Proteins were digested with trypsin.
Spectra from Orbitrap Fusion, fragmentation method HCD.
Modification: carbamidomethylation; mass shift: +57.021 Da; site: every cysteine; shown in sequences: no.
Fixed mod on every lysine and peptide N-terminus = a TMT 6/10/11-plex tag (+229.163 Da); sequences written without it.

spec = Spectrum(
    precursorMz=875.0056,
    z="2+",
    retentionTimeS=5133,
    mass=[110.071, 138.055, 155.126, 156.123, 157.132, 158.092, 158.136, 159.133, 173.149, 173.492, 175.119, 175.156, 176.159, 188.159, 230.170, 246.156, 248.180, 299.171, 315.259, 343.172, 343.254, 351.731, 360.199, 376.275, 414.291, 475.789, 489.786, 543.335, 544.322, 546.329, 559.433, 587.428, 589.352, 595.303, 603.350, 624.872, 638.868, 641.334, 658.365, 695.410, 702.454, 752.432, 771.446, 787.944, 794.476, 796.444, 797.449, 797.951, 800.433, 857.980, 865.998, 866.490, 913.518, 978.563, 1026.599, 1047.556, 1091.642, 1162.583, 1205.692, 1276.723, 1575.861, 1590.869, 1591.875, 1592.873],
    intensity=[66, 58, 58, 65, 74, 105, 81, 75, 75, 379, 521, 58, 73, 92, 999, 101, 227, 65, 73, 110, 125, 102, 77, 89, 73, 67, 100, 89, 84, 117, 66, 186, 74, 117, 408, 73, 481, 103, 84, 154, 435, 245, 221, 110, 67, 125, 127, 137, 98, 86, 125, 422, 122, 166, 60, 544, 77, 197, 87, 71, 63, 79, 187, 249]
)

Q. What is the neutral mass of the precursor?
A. Taking the proton mass 1.00728 off the m/z and then multiplying by 2 gives 1747.997 Da.

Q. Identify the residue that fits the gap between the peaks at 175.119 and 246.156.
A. Gap of 71.037 observed, consistent with residue mass 71.037 for alanine (A).

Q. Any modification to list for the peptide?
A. No.

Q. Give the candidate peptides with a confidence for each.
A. KDFELNALNAR
Certainty: near certain, 99%

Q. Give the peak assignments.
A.
230.17 → tag ion
1047.56 → y9
175.12 → y1
638.87 → b7++
702.45 → b2
866.49 → prec-NH3++
603.35 → b6++
752.43 → b9++
771.45 → y7
1162.58 → y10
587.43 → b1
978.56 → b4
695.41 → b8++
866.00 → prec-H2O++
546.33 → b5++
343.17 → y3-NH3
787.94 → b10++
158.09 → y1-NH3
641.33 → y6-NH3
246.16 → y2
1205.69 → b6
658.37 → y6
544.32 → y5
1091.64 → b5
360.20 → y3
1276.72 → b7
559.43 → a1
299.17 → int. LNA

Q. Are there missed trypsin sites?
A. 1 missed, following K1.